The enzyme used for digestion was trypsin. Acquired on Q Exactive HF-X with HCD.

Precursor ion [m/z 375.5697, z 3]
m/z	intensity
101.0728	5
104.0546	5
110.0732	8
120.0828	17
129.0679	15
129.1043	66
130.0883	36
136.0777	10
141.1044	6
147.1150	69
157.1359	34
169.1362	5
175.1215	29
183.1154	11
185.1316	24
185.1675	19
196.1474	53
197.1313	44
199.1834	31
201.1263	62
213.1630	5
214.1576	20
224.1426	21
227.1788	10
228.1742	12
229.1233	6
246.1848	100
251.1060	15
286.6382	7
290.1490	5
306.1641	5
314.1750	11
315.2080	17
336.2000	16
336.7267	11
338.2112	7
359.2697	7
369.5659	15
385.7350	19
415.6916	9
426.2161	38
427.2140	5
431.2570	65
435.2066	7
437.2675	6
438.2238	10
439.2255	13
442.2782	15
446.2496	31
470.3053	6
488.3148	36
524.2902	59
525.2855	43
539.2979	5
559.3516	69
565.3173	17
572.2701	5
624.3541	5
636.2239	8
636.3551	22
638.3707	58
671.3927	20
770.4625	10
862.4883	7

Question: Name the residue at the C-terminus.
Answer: K, lysine.

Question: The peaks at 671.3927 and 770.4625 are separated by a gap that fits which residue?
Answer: The separation is 99.0698, consistent with valine (V) at residue mass 99.0684.

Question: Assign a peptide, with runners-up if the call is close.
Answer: QILVGRPDVK [very strong]

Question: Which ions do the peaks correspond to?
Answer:
- 147.1150: y1
- 246.1848: y2
- 671.3927: y6
- 336.2000: y6++
- 770.4625: y7
- 385.7350: y7++
- 442.2782: y8++
- 129.1043: y1-H2O
- 130.0883: y1-NH3
- 228.1742: y2-H2O
- 224.1426: b2-H2O
- 338.2112: b3-NH3
- 862.4883: b8-NH3
- 431.2570: b8-H2O++
- 101.0728: a1
- 214.1576: a2
- 369.5659: prec-H2O+++
- 426.2161: internal GRPD

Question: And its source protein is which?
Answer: ATP-dependent zinc metalloprotease FtsH (ftsH, A0A4R9CGJ7, Carnobacterium divergens), residues 353 to 362.

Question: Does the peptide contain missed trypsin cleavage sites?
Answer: Zero missed sites.